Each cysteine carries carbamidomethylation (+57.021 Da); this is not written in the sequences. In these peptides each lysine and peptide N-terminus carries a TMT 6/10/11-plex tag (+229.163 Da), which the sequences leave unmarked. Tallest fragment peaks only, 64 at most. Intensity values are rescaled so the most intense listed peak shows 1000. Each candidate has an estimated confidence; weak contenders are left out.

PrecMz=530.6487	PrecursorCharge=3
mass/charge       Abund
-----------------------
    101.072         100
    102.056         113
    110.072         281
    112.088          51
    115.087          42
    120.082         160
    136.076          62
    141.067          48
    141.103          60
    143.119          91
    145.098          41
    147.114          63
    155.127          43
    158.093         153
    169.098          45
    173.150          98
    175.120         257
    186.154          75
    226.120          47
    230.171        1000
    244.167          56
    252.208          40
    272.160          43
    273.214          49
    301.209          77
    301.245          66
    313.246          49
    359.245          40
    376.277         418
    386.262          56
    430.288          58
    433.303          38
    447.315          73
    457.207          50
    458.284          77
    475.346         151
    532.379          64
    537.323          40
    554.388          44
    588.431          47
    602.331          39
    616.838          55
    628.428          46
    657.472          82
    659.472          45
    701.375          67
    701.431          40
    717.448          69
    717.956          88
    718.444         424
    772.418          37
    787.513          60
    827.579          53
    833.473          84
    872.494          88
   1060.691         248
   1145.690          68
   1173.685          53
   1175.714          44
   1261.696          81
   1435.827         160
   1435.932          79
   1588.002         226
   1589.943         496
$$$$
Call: VTVVQ[Deamidated]DGERK
Probability correct: 0.95
Modifications: deamidation on Q5; Formula: C63[13C]8H122N16[15N]2O22; Matched intensity: 42%; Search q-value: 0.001; Organism: Cupriavidus necator; Measured neutral mass: 1588.924 Da
Fragment assignments: 376.277 = y1 +K, 532.379 = y2 +R, 718.444 = y4 +GE, 833.473 = y5 +D, 1261.696 = y9, 430.288 = b2 +VT, 628.428 = b4 +VV, 872.494 = b6 +Q[Deamidated]D, 301.245 = a1, 1589.943 = p, 102.056 = immonium E, 112.088 = immonium R-NH3, 230.171 = tag ion

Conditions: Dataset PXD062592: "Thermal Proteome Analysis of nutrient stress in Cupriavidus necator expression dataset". The sample was obtained from Cupriavidus necator H16. Sample conditions: strain: H16; material: cells. Proteins were cut into peptides with trypsin. The peptides were measured on Q Exactive. These are deconvoluted peaks, so an ion of higher charge, the precursor included, can appear at its 1+ m/z.